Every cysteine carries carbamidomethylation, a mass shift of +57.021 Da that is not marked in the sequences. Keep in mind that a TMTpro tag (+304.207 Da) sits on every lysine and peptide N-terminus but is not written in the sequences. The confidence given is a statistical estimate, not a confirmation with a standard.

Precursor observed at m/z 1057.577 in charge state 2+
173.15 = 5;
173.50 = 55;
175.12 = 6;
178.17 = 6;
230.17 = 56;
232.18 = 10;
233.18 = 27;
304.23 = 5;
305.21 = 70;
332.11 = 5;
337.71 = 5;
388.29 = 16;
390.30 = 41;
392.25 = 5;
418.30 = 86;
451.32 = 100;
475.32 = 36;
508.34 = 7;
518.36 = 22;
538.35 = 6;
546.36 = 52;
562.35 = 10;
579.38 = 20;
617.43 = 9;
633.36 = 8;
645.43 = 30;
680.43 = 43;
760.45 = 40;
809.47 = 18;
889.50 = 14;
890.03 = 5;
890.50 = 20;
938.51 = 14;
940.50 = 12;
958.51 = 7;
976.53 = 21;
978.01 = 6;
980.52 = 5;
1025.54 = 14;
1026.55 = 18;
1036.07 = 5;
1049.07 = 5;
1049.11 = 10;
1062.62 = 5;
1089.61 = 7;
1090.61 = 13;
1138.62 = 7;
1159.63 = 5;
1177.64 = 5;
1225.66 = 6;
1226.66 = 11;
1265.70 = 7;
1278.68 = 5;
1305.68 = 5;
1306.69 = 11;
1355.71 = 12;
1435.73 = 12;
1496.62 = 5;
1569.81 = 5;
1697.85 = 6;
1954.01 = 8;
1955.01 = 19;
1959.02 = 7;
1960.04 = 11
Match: LGAVDESLSEETQK
Confidence in the match: secure
Mods: only the fixed ones
Molecular formula: C78[13C]14H154N18[15N]4O33
Explained intensity: 62%
Bond coverage: 13 of 13
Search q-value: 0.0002
Neutral mass: 2113.139 Da
Interpreted peaks:
173.15 = 5 [?];
173.50 = 55 [?];
175.12 = 6 [?];
178.17 = 6 [?];
230.17 = 56 [?];
232.18 = 10 [?];
233.18 = 27 [?];
304.23 = 5 [?];
305.21 = 70 [intact tag];
332.11 = 5 [internal DES];
337.71 = 5 [?];
388.29 = 16 [?];
390.30 = 41 [a1];
392.25 = 5 [?];
418.30 = 86 [b1];
451.32 = 100 [y1];
475.32 = 36 [b2];
508.34 = 7 [?];
518.36 = 22 [a3];
538.35 = 6 [?];
546.36 = 52 [b3];
562.35 = 10 [y2-NH3];
579.38 = 20 [y2];
617.43 = 9 [a4];
633.36 = 8 [?];
645.43 = 30 [b4];
680.43 = 43 [y3];
760.45 = 40 [b5];
809.47 = 18 [y4];
889.50 = 14 [b6];
890.03 = 5 [?];
890.50 = 20 [?];
938.51 = 14 [y5];
940.50 = 12 [?];
958.51 = 7 [b7-H2O];
976.53 = 21 [b7];
978.01 = 6 [?];
980.52 = 5 [?];
1025.54 = 14 [y6];
1026.55 = 18 [y6 M+1];
1036.07 = 5 [?];
1049.07 = 5 [precursor-NH3++];
1049.11 = 10 [?];
1062.62 = 5 [?];
1089.61 = 7 [b8];
1090.61 = 13 [?];
1138.62 = 7 [y7];
1159.63 = 5 [?];
1177.64 = 5 [?];
1225.66 = 6 [y8];
1226.66 = 11 [?];
1265.70 = 7 [?];
1278.68 = 5 [?];
1305.68 = 5 [b10];
1306.69 = 11 [?];
1355.71 = 12 [?];
1435.73 = 12 [?];
1496.62 = 5 [?];
1569.81 = 5 [?];
1697.85 = 6 [?];
1954.01 = 8 [?];
1955.01 = 19 [?];
1959.02 = 7 [?];
1960.04 = 11 [?]

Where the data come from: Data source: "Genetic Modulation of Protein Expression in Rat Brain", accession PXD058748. The sample derives from Rattus norvegicus. Sample conditions: material: whole brain. Proteins were cut into peptides with trypsin. Note that the data were acquired on Orbitrap Fusion with HCD fragmentation.